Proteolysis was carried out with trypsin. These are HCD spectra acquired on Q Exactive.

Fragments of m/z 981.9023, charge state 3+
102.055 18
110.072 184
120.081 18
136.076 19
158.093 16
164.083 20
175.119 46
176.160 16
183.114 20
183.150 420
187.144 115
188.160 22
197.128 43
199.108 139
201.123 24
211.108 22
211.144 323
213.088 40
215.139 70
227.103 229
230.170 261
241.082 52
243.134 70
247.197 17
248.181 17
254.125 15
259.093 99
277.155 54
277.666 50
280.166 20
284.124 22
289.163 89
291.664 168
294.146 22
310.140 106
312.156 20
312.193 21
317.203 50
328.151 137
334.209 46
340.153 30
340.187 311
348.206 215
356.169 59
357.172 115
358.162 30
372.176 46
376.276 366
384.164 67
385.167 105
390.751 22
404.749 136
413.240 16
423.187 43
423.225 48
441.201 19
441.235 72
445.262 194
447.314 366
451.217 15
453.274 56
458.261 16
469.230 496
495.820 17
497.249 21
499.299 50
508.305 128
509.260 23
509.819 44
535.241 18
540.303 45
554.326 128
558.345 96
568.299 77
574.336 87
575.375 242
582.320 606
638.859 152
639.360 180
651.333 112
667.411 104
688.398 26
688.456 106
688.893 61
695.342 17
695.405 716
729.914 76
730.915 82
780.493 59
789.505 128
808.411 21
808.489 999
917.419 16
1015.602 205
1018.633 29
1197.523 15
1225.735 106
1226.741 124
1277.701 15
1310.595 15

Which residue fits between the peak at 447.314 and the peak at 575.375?
A gap of 128.061 fits glutamine (Q), residue mass 128.059.

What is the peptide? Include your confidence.
(tmt)-SQHIIPLEEVTLEPLPETLQAK(tmt) (confident)

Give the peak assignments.
376.276 y1 +K(tmt); 447.314 y2 +A; 575.375 y3 +Q; 688.456 y4 +L; 789.505 y5 +T; 1015.602 y7 +PE; 508.305 y7 2+; 1225.735 y9 +PL; 317.203 b1 +(tmt)-S; 445.262 b2 +Q; 582.320 b3 +H; 291.664 b3 2+; 695.405 b4 +I; 348.206 b4 2+; 808.489 b5 +I; 404.749 b5 2+; 453.274 b6 2+ +P; 1018.633 b7 +L; 509.819 b7 2+; 574.336 b8 2+ +E; 638.859 b9 2+ +E; 688.398 b10 2+ +V; 558.345 y3-NH3; 499.299 y7-H2O 2+; 729.914 b11-H2O 2+; 554.326 a3; 667.411 a4; 780.493 a5; 183.114 int. VT-H2O; 183.150 int. IP-CO; 187.144 int. TL-CO; 197.128 int. TL-H2O; 199.108 int. EP-CO; 201.123 int. VT; 211.144 int. IP; 215.139 int. TL; 227.103 int. EP; 241.082 int. EE-H2O; 243.134 int. LE; 259.093 int. EE; 310.140 int. PET-H2O; 328.151 int. PET; 340.153 int. EEV-H2O; 340.187 int. PLE; 358.162 int. EEV; 372.176 int. LEE; 441.235 int. TLEP; 469.230 int. PLEE; 568.299 int. PLEEV; 102.055 immonium E; 110.072 immonium H; 230.170 tag ion; 639.360 b9 2+ iso1; 1226.741 y9 iso1

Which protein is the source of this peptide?
Pleckstrin homology domain-containing family F member 1 (Plekhf1, Q3TB82), residues 76 to 97.

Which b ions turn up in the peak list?
b1, b2, b3, b4, b5, b6, b7, b8, b9 and b10.

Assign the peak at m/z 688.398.
Peak at m/z 688.398, assigned b10 2+: the first 10 residues (SQHIIPLEEV), charge 2+.

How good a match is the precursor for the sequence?
The m/z should be 981.8984 in theory, so the error is +4.0 ppm.